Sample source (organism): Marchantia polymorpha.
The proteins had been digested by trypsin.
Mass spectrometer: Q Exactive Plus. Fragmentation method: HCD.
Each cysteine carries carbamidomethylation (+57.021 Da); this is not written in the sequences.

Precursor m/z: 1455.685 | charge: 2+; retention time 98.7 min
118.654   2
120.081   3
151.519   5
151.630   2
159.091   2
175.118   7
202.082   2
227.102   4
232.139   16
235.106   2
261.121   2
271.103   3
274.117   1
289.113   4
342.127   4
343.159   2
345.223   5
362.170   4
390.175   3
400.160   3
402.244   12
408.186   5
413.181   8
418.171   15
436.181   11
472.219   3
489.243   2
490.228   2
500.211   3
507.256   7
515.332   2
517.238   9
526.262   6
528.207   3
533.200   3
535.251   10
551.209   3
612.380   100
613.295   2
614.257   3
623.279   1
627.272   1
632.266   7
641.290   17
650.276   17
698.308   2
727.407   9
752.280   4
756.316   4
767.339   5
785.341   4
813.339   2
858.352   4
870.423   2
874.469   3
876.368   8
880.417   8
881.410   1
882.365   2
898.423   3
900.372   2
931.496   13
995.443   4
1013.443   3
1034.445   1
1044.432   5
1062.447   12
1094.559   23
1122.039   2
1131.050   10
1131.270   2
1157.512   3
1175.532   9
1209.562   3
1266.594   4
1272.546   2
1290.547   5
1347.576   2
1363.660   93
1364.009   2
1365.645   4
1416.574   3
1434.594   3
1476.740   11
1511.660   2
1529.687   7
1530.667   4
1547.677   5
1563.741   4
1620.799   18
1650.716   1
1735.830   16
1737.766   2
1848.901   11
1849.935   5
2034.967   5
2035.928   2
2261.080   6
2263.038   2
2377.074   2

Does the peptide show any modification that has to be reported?
No modifications to list.

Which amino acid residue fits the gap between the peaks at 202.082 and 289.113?
Subtraction gives 87.031, which matches the residue mass of serine (S) (87.032).

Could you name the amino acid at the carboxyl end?
R, arginine.

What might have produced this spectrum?
1. SGGSFVDPEWLDGSLPGDYGFDPLGLGR (prob. 99%)

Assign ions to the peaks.
y1 +R	175.118
y2 +G	232.139
y3 +L	345.223
y4 +G	402.244
y5 +L	515.332
y6 +P	612.380
y7 +D	727.407
y8 +F	874.469
y9 +G	931.496
y10 +Y	1094.559
y13 +PGD	1363.660
y14 +L	1476.740
y16 +GS	1620.799
y17 +D	1735.830
y18 +L	1848.901
y19 +W	2034.967
y21 +PE	2261.080
y21^2	1131.050
b3 +SGG	202.082
b4 +S	289.113
b5 +F	436.181
b6 +V	535.251
b7 +D	650.276
b9 +PE	876.368
b10 +W	1062.447
b11 +L	1175.532
b12 +D	1290.547
b13 +G	1347.576
y21-18^2	1122.039
b4-18	271.103
b5-18	418.171
b6-18	517.238
b7-18	632.266
b9-18	858.352
b10-18	1044.432
b11-18	1157.512
b12-18	1272.546
b15-18	1529.687
a4	261.121
a5	408.186
a6	507.256
int. PE	227.102
int. SF	235.106
int. DPE	342.127
int. FVD	362.170
int. PEW	413.181
int. WLDG	472.219
int. PEWL	526.262
int. DPEW	528.207
int. PEWLD	641.290
int. PEWLDG	698.308
Imm-F	120.081
Imm-W	159.091

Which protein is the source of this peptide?
Chlorophyll a-b binding protein, chloroplastic (AXG93_3457s1140, A0A176VZD6), residues 74 to 101.

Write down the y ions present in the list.
y1, y2, y3, y4, y5, y6, y7, y8, y9, y10, y13, y14, y16, y17, y18, y19 and y21.